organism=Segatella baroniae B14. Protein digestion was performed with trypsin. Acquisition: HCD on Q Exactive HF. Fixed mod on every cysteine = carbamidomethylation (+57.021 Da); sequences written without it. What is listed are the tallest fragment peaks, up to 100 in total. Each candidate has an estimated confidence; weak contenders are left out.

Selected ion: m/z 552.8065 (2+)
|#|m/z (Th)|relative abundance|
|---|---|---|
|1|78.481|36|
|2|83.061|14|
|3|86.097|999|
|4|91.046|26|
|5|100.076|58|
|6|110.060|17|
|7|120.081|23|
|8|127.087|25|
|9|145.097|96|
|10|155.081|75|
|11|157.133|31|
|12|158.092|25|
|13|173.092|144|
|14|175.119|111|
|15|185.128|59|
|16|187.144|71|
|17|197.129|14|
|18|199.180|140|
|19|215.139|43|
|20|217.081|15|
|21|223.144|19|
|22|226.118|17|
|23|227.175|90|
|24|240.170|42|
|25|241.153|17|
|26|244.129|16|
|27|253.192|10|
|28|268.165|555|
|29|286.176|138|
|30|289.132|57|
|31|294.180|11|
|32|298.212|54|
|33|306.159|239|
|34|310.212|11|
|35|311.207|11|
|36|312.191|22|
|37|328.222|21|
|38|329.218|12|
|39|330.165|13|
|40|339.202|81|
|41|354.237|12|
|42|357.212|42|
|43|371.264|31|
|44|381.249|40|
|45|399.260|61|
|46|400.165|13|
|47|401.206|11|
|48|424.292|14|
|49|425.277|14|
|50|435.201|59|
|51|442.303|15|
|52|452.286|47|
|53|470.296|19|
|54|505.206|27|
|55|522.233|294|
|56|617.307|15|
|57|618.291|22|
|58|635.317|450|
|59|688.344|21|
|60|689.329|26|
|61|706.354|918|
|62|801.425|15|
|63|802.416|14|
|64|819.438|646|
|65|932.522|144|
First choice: ATILALSEMR [99%]
Modifications: none | Error: -2.2 ppm | Share of listed intensity explained: 91% | Cleavages seen: 8 of 9 | Residues whose order the peaks leave open: A1-T2
Matched peaks:
y1 175.119
y2 306.159
y3 435.201
y4 522.233
y5 635.317
y6 706.354
y7 819.438
y8 932.522
b2 173.092
b3 286.176
b4 399.260
b5 470.296
y1-NH3 158.092
y2-NH3 289.132
y4-NH3 505.206
y5-H2O 617.307
y5-NH3 618.291
y6-H2O 688.344
y6-NH3 689.329
y7-H2O 801.425
y7-NH3 802.416
b2-H2O 155.081
b3-H2O 268.165
b4-H2O 381.249
b5-H2O 452.286
a2 145.097
a4 371.264
a5 442.303
internal LA-CO 157.133
internal LA 185.128
internal TI-CO 187.144
internal TI-H2O 197.129
internal IL-CO 199.180
internal TI 215.139
internal SE 217.081
internal IL 227.175
internal ILA 298.212
internal TIL-H2O 310.212
internal TIL 328.222
internal LSE 330.165
imm. L/I 86.097